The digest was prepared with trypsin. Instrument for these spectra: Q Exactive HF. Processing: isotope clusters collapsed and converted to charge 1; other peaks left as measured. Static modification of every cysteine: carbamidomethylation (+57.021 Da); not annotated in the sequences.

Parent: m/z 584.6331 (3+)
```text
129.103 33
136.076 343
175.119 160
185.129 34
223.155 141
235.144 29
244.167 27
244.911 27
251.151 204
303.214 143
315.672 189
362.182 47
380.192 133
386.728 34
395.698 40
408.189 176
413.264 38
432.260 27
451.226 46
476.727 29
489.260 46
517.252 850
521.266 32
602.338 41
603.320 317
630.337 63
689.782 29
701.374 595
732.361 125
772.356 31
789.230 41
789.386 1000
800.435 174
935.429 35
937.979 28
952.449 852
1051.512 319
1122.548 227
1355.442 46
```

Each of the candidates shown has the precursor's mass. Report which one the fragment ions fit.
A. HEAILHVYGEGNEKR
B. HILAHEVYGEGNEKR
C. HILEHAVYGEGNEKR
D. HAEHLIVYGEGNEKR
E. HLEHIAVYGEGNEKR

Answer: E
b and y ions matched to peaks: 12 for A, 12 for B, 15 for C, 11 for D and 17 for E.

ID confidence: secure
Annotation: 136.08 is Y immonium, 175.12 is y1, 185.13 is IA internal, 223.16 is a2, 251.15 is b2, 303.21 is y2, 315.67 is b5++, 362.18 is b3-H2O, 380.19 is b3, 432.26 is y3, 476.73 is y8++, 489.26 is a4, 517.25 is b4, 602.34 is a5, 603.32 is y5, 630.34 is b5, 701.37 is b6, 732.36 is y6, 772.36 is y7-NH3, 789.39 is y7, 800.44 is b7, 935.43 is y8-NH3, 952.45 is y8, 1051.51 is y9, 1122.55 is y10